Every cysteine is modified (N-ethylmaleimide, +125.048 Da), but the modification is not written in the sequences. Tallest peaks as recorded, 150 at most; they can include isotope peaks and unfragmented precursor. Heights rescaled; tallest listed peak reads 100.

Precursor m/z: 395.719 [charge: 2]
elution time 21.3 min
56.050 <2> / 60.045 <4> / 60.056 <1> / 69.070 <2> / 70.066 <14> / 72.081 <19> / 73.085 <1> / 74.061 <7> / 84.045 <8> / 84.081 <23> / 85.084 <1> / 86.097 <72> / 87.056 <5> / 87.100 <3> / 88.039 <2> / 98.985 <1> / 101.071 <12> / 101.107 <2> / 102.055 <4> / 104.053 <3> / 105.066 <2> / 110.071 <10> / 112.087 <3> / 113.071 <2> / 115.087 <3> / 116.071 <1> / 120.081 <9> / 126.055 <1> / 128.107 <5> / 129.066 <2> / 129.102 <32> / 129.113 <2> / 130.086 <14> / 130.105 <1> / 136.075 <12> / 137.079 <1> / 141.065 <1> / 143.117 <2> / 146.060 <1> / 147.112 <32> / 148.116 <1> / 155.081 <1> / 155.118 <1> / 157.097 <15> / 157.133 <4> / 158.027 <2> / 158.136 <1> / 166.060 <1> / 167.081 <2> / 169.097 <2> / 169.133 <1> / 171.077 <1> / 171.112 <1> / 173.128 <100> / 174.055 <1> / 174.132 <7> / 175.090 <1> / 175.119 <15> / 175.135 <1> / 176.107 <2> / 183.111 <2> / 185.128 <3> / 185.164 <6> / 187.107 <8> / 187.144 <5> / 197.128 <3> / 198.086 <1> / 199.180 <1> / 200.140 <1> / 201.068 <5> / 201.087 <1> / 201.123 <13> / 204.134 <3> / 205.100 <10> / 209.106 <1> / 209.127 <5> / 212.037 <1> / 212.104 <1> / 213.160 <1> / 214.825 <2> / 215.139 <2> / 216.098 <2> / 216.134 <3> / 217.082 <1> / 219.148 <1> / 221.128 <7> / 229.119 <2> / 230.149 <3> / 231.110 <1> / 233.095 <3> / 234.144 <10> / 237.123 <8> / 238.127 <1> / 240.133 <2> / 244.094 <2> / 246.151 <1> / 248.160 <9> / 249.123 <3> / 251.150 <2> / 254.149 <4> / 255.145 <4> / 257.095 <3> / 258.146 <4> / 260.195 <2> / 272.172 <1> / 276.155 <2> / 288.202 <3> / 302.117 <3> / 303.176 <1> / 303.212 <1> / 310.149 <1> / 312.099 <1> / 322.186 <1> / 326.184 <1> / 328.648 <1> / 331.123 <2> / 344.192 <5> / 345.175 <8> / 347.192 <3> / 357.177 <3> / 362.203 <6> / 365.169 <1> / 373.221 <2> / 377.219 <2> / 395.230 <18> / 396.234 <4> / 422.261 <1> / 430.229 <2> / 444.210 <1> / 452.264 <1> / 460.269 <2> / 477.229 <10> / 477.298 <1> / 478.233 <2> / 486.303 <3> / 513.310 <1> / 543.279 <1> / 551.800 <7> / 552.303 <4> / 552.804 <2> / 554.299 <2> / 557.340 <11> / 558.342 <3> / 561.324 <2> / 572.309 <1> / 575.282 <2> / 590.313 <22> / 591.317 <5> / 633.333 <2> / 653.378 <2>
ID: SILDQSK
Confidence: 95%
Modified residues: none; Calculated mass: 789.4232 Da; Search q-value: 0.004; Protein: Heat shock 70 kDa protein 4 (Hspa4, O88600); Taxon: Rattus norvegicus; Residues whose order the peaks leave open: S1-I2
Peak labels:
60.045	a1
84.045	Q-NH3 immonium
84.081	K-NH3 immonium
85.084	K-NH3 immonium+i
86.097	L/I immonium
87.100	L/I immonium+i
88.039	D immonium
101.071	Q immonium
101.107	K immonium
129.102	y1-H2O
130.086	y1-NH3
130.105	y1-H2O+i
147.112	y1
148.116	y1+i
173.128	a2
174.132	a2+i
175.135	a2+2i
183.111	b2-H2O
198.086	int(QS-H2O)
201.123	b2
216.098	int(QS)
216.134	y2-H2O
229.119	int(LD)
234.144	y2
244.094	int(DQ)
331.123	int(DQS)
344.192	y3-H2O
345.175	y3-NH3
357.177	int(LDQ)
362.203	y3
444.210	int(LDQS)
477.229	y4
478.233	y4+i
590.313	y5
591.317	y5+i

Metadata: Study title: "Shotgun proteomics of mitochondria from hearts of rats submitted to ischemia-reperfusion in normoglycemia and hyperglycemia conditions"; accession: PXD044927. The sample was prepared from Rattus norvegicus. Sample conditions: material: cardiac mitochondria; treatment: ex vivo ischemia-reperfusion; medium: hyperglycemic Krebs-Henseleit buffer. Cleaved with trypsin. Tandem mass spectra were obtained on Q Exactive HF.